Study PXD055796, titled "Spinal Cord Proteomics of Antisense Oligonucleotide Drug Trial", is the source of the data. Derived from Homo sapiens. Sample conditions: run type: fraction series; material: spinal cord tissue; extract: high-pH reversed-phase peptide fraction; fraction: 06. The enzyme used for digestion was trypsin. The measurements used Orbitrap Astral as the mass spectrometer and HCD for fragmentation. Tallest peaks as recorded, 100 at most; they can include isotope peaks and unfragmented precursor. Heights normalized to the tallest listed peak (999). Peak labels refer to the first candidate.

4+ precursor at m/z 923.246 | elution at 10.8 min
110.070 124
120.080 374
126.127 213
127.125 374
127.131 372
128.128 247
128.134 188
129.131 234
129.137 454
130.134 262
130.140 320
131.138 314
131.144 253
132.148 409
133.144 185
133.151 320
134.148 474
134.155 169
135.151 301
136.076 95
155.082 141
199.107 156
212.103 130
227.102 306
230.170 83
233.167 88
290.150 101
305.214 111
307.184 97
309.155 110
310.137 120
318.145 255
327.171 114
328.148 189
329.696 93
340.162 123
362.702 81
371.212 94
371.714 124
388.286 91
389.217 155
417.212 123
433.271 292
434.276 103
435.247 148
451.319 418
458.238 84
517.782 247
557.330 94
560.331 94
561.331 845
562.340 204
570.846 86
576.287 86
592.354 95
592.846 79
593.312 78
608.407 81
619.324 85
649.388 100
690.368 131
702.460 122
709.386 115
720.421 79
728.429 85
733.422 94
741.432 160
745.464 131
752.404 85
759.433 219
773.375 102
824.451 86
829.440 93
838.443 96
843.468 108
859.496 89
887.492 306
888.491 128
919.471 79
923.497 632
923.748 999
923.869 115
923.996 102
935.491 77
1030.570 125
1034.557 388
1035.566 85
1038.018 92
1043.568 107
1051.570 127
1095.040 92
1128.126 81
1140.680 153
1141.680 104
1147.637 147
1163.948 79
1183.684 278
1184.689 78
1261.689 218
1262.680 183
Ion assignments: y1+ (451.319); y2+ (608.407); y3+ (745.464); y7+ (1183.684); y7++ (592.354); y10++ (741.432); y12++ (843.468); y16++ (1051.570); b1+ (433.271); b2+ (561.331); b4+ (759.433); b5+ (887.492); b6+ (1034.557); b7+ (1147.637); b8+ (1261.689); y3-NH3+ (728.429); a5+ (859.496); internal PET-H2O (310.137); internal PGY (318.145); internal PET (328.148); internal PNQ (340.162); internal QFI (389.217); internal PGYV (417.212); internal PNQVH (576.287); H immonium (110.070); F immonium (120.080); Y immonium (136.076); tag ion (305.214); reporter ion (126.127); reporter ion (127.125); reporter ion (127.131); reporter ion (128.128); reporter ion (128.134); reporter ion (129.131); reporter ion (129.137); reporter ion (130.134); reporter ion (130.140); reporter ion (131.138); reporter ion (131.144); reporter ion (132.148); reporter ion (133.144); reporter ion (133.151); reporter ion (134.148); reporter ion (134.155); reporter ion (135.151); b1+ isotope (434.276); b2+ isotope (562.340); b5+ isotope (888.491); b6+ isotope (1035.566); y7+ isotope (1184.689)
Best hit: [TMTpro]-QQPTQFINPETPGYVGFANLPNQVHR[Deamidated]K[TMTpro]
How sure: 0.90
Theoretical neutral mass: 3688.9611 Da | From protein: Septin-2 (SEPTIN2, Q15019) | Position in protein: 4-30 | Taxon: Homo sapiens | Order not shown by the fragments: P3-T4, P9-T11, P12-V15, G16-F17, A18-L20, P21-V24